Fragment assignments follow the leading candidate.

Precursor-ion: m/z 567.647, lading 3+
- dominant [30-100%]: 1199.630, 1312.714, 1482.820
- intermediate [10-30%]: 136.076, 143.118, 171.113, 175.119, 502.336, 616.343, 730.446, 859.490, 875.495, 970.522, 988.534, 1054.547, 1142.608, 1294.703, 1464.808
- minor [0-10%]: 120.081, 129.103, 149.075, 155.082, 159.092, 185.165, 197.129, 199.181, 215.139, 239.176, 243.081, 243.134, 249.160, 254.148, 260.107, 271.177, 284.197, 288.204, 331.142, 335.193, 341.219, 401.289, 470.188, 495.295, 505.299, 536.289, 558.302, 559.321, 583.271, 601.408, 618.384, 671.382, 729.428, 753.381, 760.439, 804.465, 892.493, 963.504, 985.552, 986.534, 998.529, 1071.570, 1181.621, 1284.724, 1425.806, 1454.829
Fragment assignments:
a2: 143.118
b2: 171.113
y1: 175.119
y2-NH3: 271.177
b3: 284.197
y2: 288.204
GIIG internal: 341.219
y3: 401.289
y4: 502.336
y5: 601.408
y6: 730.446
y7: 859.490
y8-H2O: 970.522
y8: 988.534
Top candidate: IGIIGAM(+57.02)EEEVTLLR [40%] / (+57.02)-IGIIGAMEEEVTLLR [20%]
The site of the modification is ambiguous.
Precursor neutral mass: 1699.919 Da

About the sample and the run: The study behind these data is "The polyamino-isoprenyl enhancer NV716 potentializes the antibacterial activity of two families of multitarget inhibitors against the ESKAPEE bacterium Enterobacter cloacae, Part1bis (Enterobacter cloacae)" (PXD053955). Taxon: Enterobacter cloacae. Sample details: strain: ATCC 23355; material: cell lysate; extract: streptavidin enrichment of click-labelled proteins. Enzyme used for proteolysis: trypsin. For these measurements the instrument was Q Exactive Plus. Peaks come from MaxQuant's processed lists, in which most multiply charged fragments are given as 1+.